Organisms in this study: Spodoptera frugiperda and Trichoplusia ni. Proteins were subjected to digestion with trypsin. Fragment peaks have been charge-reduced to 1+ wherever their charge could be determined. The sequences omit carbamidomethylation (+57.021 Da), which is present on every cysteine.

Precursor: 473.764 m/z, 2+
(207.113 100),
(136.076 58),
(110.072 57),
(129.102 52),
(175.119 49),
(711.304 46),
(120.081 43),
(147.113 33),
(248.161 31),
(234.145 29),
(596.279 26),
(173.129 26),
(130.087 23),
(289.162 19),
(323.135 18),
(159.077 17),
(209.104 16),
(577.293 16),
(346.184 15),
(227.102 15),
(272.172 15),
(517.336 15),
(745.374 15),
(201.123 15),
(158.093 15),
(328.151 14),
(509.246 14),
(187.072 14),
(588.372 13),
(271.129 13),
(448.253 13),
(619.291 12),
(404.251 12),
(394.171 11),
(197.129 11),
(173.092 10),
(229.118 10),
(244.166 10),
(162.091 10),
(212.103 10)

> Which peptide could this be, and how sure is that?
EGATALAVSK - 0.99

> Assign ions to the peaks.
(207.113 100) ?,
(136.076 58) ?,
(110.072 57) ?,
(129.102 52) y(1)-18,
(175.119 49) ?,
(711.304 46) ?,
(120.081 43) ?,
(147.113 33) y(1),
(248.161 31) ?,
(234.145 29) y(2),
(596.279 26) ?,
(173.129 26) ?,
(130.087 23) y(1)-17,
(289.162 19) ?,
(323.135 18) ?,
(159.077 17) a(2),
(209.104 16) ?,
(577.293 16) ?,
(346.184 15) ?,
(227.102 15) ?,
(272.172 15) ?,
(517.336 15) y(5),
(745.374 15) ?,
(201.123 15) ?,
(158.093 15) ?,
(328.151 14) ?,
(509.246 14) ?,
(187.072 14) b(2),
(588.372 13) y(6),
(271.129 13) ?,
(448.253 13) ?,
(619.291 12) ?,
(404.251 12) y(4),
(394.171 11) ?,
(197.129 11) ?,
(173.092 10) ?,
(229.118 10) ?,
(244.166 10) ?,
(162.091 10) ?,
(212.103 10) ?